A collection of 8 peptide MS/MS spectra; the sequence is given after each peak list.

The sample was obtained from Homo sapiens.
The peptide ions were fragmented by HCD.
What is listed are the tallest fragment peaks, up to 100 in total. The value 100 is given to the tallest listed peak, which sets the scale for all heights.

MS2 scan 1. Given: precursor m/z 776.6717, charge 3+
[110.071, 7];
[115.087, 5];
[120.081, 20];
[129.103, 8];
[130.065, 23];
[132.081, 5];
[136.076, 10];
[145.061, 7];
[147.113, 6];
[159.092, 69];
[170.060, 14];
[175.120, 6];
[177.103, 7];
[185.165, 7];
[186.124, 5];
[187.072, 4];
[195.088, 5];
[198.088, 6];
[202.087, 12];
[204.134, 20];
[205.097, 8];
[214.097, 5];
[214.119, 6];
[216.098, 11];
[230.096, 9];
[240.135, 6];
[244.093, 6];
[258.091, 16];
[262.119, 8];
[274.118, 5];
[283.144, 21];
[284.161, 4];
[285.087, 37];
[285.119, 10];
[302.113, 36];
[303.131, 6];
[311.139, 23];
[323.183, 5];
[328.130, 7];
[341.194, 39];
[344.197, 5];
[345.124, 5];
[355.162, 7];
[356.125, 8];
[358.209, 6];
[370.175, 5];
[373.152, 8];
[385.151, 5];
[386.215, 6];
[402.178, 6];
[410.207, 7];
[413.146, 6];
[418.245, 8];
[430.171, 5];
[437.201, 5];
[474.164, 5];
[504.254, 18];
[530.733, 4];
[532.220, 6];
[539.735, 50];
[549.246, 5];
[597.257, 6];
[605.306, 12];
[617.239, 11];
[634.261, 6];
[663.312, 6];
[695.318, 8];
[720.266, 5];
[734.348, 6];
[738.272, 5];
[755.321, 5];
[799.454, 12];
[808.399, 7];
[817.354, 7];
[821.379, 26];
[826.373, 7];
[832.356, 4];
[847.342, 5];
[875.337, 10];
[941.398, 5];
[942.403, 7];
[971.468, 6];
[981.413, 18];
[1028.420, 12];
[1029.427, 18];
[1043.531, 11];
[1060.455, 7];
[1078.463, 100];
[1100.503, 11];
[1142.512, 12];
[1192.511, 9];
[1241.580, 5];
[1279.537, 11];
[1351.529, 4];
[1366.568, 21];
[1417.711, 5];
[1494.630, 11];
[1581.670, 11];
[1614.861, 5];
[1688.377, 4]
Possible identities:
* WDAGFGLSGASSNPC(cam)SETYHGK [0.99]
Mods: carbamidomethylation on C15; Source protein: Carboxypeptidase A1 (CPA1, P15085); Residues the ladder does not order: W1-D2, F5-G6, G9-A10
Peak assignments: {"imm. H": 110.071, "imm. F": 120.081, "y1-18": 129.103, "imm. Y": 136.076, "internal SG": 145.061, "y1": 147.113, "imm. W": 159.092, "internal GF-28": 177.103, "y2-18": 186.124, "internal DA": 187.072, "internal HG": 195.088, "internal SGA-18": 198.088, "y2": 204.134, "internal GF": 205.097, "internal SGA": 216.098, "internal PC(cam)-28": 230.096, "internal DAG": 244.093, "internal PC(cam)": 258.091, "internal GFG": 262.119, "a2": 274.118, "b2": 302.113, "internal SGAS": 303.131, "y3-18": 323.183, "y3": 341.194, "internal PC(cam)S": 345.124, "b3": 373.152, "a4": 402.178, "b4": 430.171, "internal PC(cam)SE": 474.164, "y4": 504.254, "y9-18(2+)": 530.733, "y9(2+)": 539.735, "y5": 605.306, "b6": 634.261, "y6": 734.348, "internal PC(cam)SETY": 738.272, "y7": 821.379, "y18-17(2+)": 941.398, "y8": 981.413, "y9-18": 1060.455, "y9": 1078.463, "y10": 1192.511, "y11": 1279.537, "y12": 1366.568, "y14": 1494.630, "y15": 1581.670}

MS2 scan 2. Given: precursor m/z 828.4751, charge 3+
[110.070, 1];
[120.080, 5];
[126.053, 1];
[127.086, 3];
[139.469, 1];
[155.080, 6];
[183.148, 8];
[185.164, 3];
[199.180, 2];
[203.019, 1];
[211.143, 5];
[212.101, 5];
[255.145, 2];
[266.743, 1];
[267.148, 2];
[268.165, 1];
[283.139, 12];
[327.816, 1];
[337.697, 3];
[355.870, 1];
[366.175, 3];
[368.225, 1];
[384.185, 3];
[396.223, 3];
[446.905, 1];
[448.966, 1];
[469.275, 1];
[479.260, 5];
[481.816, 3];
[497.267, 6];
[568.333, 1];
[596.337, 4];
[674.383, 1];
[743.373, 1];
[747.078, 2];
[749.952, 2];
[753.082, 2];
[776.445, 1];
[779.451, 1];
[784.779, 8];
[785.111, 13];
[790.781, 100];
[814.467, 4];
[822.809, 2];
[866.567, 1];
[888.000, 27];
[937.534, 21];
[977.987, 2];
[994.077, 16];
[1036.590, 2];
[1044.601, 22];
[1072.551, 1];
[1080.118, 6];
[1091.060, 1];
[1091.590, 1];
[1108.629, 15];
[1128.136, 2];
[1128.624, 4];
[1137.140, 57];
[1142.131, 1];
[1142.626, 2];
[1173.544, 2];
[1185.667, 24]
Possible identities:
* IPGGATLVFEVELLKIERRTEL [0.99]
Mods: none; Source protein: Peptidyl-prolyl cis-trans isomerase FKBP2 (FKBP2, P26885); Residues the ladder does not order: V11-L14, K15-E17, R18-L22
Peak assignments: {"imm. F": 120.080, "internal PG-28": 127.086, "internal PG": 155.080, "a2": 183.148, "b2": 211.143, "internal PGG": 212.101, "b3": 268.165, "internal PGGA": 283.139, "y5(2+)": 337.697, "a5": 368.225, "internal PGGAT": 384.185, "b5": 396.223, "a6": 469.275, "b6-18": 479.260, "b6": 497.267, "y5": 674.383, "y12(2+)": 749.952, "y21(3+)": 790.781, "y13(2+)": 814.467, "y14(2+)": 888.000, "y15(2+)": 937.534, "y16(2+)": 994.077, "y8": 1044.601, "y18(2+)": 1080.118, "y19(2+)": 1108.629, "y20-18(2+)": 1128.136, "y20-17(2+)": 1128.624, "y20(2+)": 1137.140, "y21(2+)": 1185.667}

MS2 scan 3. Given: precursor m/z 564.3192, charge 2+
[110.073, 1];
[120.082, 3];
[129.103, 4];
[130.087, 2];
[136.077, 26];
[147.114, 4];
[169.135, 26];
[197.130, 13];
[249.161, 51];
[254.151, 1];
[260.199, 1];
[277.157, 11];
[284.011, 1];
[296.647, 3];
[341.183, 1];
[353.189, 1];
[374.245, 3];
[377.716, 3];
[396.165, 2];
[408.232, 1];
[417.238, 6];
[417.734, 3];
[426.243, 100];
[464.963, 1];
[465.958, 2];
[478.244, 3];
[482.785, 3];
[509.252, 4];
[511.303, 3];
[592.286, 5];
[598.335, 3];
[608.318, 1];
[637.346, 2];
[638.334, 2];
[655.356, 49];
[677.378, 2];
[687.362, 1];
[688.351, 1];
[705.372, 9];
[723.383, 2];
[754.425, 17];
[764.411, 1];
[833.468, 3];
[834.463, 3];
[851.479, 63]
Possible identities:
* YLPVGSHNLK [0.99]
Mods: none; Source protein: DNA polymerase epsilon catalytic subunit A (POLE, Q07864); Residues the ladder does not order: none
Peak assignments: {"imm. H": 110.073, "y1-18": 129.103, "y1-17": 130.087, "imm. Y": 136.077, "y1": 147.114, "internal PV-28": 169.135, "internal PV": 197.130, "a2": 249.161, "internal PVG": 254.151, "y2": 260.199, "b2": 277.157, "internal PVGS": 341.183, "y3": 374.245, "y7(2+)": 377.716, "internal GSHN": 396.165, "y8-18(2+)": 417.238, "y8-17(2+)": 417.734, "y8(2+)": 426.243, "internal PVGSH": 478.244, "y9(2+)": 482.785, "y4": 511.303, "internal PVGSHN": 592.286, "y5": 598.335, "y6-18": 637.346, "y6-17": 638.334, "y6": 655.356, "y7": 754.425, "y8-18": 833.468, "y8": 851.479}

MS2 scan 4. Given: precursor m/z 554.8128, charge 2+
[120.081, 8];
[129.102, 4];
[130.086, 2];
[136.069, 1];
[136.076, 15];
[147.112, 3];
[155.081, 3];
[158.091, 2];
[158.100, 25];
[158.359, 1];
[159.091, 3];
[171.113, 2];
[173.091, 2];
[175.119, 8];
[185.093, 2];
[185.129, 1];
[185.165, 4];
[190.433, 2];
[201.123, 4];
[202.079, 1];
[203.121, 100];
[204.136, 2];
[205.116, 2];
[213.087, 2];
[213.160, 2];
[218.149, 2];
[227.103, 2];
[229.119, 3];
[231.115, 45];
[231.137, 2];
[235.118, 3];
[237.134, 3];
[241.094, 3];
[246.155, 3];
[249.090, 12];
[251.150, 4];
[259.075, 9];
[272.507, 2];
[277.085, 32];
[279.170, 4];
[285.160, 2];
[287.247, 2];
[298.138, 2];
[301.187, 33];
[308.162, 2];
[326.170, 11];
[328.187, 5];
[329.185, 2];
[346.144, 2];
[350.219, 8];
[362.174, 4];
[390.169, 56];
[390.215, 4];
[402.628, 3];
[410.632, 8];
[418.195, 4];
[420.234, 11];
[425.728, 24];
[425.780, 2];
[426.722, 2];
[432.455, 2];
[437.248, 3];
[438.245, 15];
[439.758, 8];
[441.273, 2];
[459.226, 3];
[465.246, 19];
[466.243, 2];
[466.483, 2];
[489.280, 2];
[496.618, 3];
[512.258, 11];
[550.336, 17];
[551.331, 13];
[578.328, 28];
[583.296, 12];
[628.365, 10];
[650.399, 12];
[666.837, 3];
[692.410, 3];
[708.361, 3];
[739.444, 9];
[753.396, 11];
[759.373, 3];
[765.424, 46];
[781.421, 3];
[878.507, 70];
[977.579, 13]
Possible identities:
* MVIDVLHPGK [0.99]
Mods: none; Source protein: Small ribosomal subunit protein eS24 (RPS24, P62847); Residues the ladder does not order: none
Peak assignments: {"y1-18": 129.102, "y1-17": 130.086, "y1": 147.112, "internal PG": 155.081, "internal VI-28": 185.165, "internal ID-28": 201.123, "a2": 203.121, "y2": 204.136, "internal VI": 213.160, "internal ID": 229.119, "b2": 231.115, "internal HP": 235.118, "internal LH": 251.150, "y3": 301.187, "internal VID": 328.187, "internal VLH": 350.219, "y4-18": 420.234, "y4": 438.245, "y8(2+)": 439.758, "internal IDVL": 441.273, "b4": 459.226, "internal DVLH": 465.246, "y5": 551.331, "y6": 650.399, "y7": 765.424, "y8": 878.507, "y9": 977.579}

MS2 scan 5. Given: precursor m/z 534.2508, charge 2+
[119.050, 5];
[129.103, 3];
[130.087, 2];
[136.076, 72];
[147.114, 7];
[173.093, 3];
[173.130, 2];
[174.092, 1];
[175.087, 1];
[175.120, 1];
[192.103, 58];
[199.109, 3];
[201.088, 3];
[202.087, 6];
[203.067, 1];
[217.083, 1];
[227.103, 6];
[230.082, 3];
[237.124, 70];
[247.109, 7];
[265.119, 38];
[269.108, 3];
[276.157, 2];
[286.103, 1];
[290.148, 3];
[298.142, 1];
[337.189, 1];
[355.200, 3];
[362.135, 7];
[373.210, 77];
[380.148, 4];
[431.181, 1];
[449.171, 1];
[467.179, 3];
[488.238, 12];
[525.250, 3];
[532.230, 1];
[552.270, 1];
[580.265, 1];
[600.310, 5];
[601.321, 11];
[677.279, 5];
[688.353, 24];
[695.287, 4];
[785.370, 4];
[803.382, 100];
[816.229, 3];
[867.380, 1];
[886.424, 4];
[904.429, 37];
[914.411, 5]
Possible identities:
* YTDSLDPEK [0.99]
Mods: none; Source protein: Gametocyte-specific factor 1 (GTSF1, Q8WW33); Residues the ladder does not order: none
Peak assignments: {"y1-18": 129.103, "y1-17": 130.087, "imm. Y": 136.076, "y1": 147.114, "internal PE-28": 199.109, "internal DS": 203.067, "internal TD": 217.083, "internal PE": 227.103, "a2": 237.124, "b2-18": 247.109, "b2": 265.119, "y2": 276.157, "y3-18": 355.200, "b3-18": 362.135, "y3": 373.210, "b3": 380.148, "internal DSLD": 431.181, "b4-18": 449.171, "b4": 467.179, "y4": 488.238, "prec-18(2+)": 525.250, "a5": 552.270, "b5": 580.265, "y5": 601.321, "b6-18": 677.279, "y6": 688.353, "b6": 695.287, "y7-18": 785.370, "y7": 803.382, "y8-18": 886.424, "y8": 904.429}

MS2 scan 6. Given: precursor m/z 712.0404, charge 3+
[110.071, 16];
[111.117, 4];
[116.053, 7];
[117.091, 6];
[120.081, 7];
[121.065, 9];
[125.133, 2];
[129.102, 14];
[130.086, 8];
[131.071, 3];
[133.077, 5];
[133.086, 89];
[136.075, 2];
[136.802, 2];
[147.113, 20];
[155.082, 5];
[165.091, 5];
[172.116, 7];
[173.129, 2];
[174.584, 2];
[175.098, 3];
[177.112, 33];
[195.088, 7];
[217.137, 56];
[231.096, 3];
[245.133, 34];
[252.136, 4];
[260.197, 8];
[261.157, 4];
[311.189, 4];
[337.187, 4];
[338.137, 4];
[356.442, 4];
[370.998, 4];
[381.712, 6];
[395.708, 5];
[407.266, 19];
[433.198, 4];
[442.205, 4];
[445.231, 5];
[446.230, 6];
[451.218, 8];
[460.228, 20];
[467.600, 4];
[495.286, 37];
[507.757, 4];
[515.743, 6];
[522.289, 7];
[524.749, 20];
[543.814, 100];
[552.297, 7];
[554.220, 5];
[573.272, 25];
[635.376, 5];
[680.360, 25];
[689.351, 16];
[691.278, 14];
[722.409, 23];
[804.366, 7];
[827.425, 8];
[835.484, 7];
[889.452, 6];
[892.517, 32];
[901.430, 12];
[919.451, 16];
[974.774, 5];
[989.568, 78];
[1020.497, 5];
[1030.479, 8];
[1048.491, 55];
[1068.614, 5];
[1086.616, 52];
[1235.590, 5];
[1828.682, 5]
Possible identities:
* MLLHGHTEEPPGLSLDFLK [0.99]
Mods: none; Source protein: 5-hydroxytryptamine receptor 2C (HTR2C, P28335); Residues the ladder does not order: M1-L2, L3-G5, G12-L13
Peak assignments: {"imm. H": 110.071, "imm. F": 120.081, "y1-18": 129.102, "y1-17": 130.086, "y1": 147.113, "internal PG": 155.082, "internal HG": 195.088, "a2": 217.137, "internal TE": 231.096, "b2": 245.133, "internal PPG": 252.136, "y2": 260.197, "b7(2+)": 395.708, "y3": 407.266, "internal HGHT": 433.198, "internal LHGH": 445.231, "b8-18(2+)": 451.218, "b8(2+)": 460.228, "y9(2+)": 495.286, "b9-18(2+)": 515.743, "y4": 522.289, "b9(2+)": 524.749, "y10(2+)": 543.814, "b5": 552.297, "b10(2+)": 573.272, "y5": 635.376, "b6": 689.351, "y6": 722.409, "y8": 892.517, "b8-18": 901.430, "b8": 919.451, "y9": 989.568, "a9": 1020.497, "b9-18": 1030.479, "b9": 1048.491, "y10-18": 1068.614, "y10": 1086.616}

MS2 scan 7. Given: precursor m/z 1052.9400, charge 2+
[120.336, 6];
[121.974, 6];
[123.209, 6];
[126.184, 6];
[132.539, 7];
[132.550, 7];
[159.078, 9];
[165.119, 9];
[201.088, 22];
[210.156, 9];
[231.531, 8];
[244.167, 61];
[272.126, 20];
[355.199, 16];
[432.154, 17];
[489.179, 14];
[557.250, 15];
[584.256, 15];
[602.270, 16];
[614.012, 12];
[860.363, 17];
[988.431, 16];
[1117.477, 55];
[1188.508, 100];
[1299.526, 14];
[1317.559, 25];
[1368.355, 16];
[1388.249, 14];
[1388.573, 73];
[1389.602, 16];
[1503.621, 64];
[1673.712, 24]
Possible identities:
* C(cam)AEAGLDAEAEQNEEDEPK [0.99]
Mods: carbamidomethylation on C1; Source protein: G protein-activated inward rectifier potassium channel 4 (KCNJ5, P48544); Residues the ladder does not order: C1-A4, N13-E17, P18-K19
Peak assignments: {"internal AE": 201.088, "y2": 244.167, "internal AEA": 272.126, "y3-18": 355.199, "b4": 432.154, "b5": 489.179, "b6-18": 584.256, "b6": 602.270, "y7": 860.363, "y8": 988.431, "y9": 1117.477, "y10": 1188.508, "y11-18": 1299.526, "y11": 1317.559, "y12": 1388.573, "y13": 1503.621, "y15": 1673.712}

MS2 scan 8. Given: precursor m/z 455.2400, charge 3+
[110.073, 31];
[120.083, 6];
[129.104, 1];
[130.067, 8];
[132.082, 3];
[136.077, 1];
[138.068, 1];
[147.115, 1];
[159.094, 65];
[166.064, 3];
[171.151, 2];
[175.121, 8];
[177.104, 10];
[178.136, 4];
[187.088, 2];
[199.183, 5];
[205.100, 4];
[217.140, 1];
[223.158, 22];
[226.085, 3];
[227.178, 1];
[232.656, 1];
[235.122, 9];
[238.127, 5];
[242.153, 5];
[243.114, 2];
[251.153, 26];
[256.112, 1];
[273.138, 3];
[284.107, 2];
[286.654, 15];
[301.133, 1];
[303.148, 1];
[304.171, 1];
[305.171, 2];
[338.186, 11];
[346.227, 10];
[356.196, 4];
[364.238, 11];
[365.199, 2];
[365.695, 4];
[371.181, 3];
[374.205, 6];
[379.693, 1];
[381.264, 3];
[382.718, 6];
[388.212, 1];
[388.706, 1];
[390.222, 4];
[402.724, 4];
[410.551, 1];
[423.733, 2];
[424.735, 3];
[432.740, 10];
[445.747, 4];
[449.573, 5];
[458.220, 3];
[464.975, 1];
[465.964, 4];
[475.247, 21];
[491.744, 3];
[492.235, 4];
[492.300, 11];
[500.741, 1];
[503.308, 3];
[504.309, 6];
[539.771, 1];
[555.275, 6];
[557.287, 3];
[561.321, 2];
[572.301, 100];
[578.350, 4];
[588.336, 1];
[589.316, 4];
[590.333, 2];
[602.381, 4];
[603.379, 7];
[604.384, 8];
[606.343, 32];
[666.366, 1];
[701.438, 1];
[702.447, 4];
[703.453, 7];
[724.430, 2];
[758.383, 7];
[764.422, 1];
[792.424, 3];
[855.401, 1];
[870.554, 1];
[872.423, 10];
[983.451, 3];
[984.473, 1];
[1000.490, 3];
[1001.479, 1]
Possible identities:
* HLIQNWPHYR [0.99]
Mods: none; Source protein: Peptidoglycan recognition protein 1 (PGLYRP1, O75594); Residues the ladder does not order: H1-L2
Peak assignments: {"imm. H": 110.073, "imm. Y": 136.077, "imm. W": 159.094, "y1": 175.121, "internal LI-28": 199.183, "a2": 223.158, "internal LI": 227.178, "internal PH": 235.122, "y3(2+)": 238.127, "internal IQ": 242.153, "internal QN": 243.114, "b2": 251.153, "internal NW-28": 273.138, "y4(2+)": 286.654, "internal NW": 301.133, "y2": 338.186, "b3-18": 346.227, "internal IQN": 356.196, "b3": 364.238, "y5-17(2+)": 371.181, "y5(2+)": 379.693, "prec-17(3+)": 449.573, "y3-17": 458.220, "y3": 475.247, "y7-17(2+)": 492.235, "b4": 492.300, "y4-17": 555.275, "y8(2+)": 557.287, "y4": 572.301, "a5": 578.350, "b5-18": 588.336, "b5-17": 589.316, "b5": 606.343, "y5": 758.383, "b6": 792.424, "y6-17": 855.401, "y6": 872.423, "y7-17": 983.451, "y7": 1000.490}